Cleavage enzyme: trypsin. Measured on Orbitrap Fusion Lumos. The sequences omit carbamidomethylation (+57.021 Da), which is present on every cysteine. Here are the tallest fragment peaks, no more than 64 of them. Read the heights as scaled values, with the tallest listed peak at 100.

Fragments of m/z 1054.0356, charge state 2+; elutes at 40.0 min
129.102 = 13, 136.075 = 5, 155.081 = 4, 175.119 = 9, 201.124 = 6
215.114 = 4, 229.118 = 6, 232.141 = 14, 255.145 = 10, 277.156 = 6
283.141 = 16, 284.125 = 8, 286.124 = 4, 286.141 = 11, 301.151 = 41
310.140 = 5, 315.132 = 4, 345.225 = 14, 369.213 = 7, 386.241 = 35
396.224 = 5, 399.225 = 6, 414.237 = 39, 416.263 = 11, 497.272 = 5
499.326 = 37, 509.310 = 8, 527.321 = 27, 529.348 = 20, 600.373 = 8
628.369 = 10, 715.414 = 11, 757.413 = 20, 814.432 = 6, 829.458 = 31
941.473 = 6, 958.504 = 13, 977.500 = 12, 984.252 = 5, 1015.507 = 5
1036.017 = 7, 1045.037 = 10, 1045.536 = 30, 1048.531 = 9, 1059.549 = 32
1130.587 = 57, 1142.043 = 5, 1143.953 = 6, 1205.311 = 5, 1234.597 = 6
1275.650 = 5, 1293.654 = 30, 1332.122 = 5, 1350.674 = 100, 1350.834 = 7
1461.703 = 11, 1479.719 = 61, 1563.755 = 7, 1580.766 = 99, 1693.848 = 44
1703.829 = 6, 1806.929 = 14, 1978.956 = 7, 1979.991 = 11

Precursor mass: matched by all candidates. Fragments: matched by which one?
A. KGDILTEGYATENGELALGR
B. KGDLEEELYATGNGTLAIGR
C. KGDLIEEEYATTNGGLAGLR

Answer: A
b and y ions matched to peaks: 25 for A, 10 for B and 11 for C.

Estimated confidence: near certain
Marked peaks:
mz,ion
136.075,imm Y
175.119,y1
201.124,internal DI-CO
215.114,y2-NH3
229.118,internal DI
232.141,y2
283.141,b3-H2O
284.125,b3-NH3
286.141,internal GDI
301.151,b3
345.225,y3
386.241,a4
396.224,b4-H2O
399.225,internal GDIL
414.237,b4
416.263,y4
499.326,a5
509.310,b5-H2O
527.321,b5
529.348,y5
600.373,a6
628.369,b6
715.414,y7
757.413,b7
814.432,b8
829.458,y8
941.473,y9-NH3
958.504,y9
977.500,b9
1045.037,prec-H2O²⁺
1045.536,prec-NH3²⁺
1048.531,b10
1059.549,y10
1130.587,y11
1275.650,y12-H2O
1293.654,y12
1350.674,y13
1461.703,y14-H2O
1479.719,y14
1563.755,y15-NH3
1580.766,y15
1693.848,y16
1806.929,y17
1978.956,y19